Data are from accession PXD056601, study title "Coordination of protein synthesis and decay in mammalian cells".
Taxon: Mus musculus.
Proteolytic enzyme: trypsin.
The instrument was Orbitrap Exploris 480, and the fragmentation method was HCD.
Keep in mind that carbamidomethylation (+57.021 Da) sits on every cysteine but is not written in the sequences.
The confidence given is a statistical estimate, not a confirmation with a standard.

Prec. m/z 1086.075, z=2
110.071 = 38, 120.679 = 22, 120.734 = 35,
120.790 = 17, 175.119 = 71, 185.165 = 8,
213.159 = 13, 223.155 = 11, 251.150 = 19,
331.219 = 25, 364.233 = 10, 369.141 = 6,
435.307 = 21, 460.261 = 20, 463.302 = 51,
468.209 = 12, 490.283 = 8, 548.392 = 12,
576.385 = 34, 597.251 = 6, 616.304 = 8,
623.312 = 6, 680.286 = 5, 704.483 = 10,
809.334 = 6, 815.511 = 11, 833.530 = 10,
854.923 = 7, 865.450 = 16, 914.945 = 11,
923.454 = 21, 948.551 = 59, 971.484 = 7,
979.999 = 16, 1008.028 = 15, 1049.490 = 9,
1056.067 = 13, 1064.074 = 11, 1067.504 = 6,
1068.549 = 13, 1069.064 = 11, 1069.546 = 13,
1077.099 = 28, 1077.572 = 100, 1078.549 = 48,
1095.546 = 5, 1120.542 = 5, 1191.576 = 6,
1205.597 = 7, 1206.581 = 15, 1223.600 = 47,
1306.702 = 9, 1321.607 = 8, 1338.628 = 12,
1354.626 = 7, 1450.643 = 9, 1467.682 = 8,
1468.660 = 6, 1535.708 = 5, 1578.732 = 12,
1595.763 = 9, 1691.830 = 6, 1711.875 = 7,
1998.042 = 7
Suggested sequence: VILHLKEDQTEYLEERR
Certainty: very high
Theoretical neutral mass: 2170.1382 Da | Intensity explained: 69% | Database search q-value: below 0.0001 | Precursor neutral mass: 2170.135 Da | Order taken from the database: V1-I2, T10-E11, Y12-E14
Explained peaks:
110.071 Imm-H
175.119 y1
185.165 a2
213.159 b2
223.155 internal LH-CO
251.150 internal LH
331.219 y2
364.233 internal ILH
435.307 a4
460.261 y3
463.302 b4
548.392 a5
576.385 b5
704.483 b6
815.511 b7-H2O
833.530 b7
854.923 y13²⁺
865.450 y6
914.945 y14-NH3²⁺
923.454 y14²⁺
948.551 b8
971.484 y15-NH3²⁺
979.999 y15²⁺
1077.572 precursor-NH3²⁺
1095.546 y8
1205.597 y9-H2O
1206.581 y9-NH3
1223.600 y9
1306.702 b11
1321.607 y10-NH3
1338.628 y10
1450.643 y11-NH3
1467.682 y11
1578.732 y12-NH3
1595.763 y12
1691.830 y13-NH3
1711.875 b14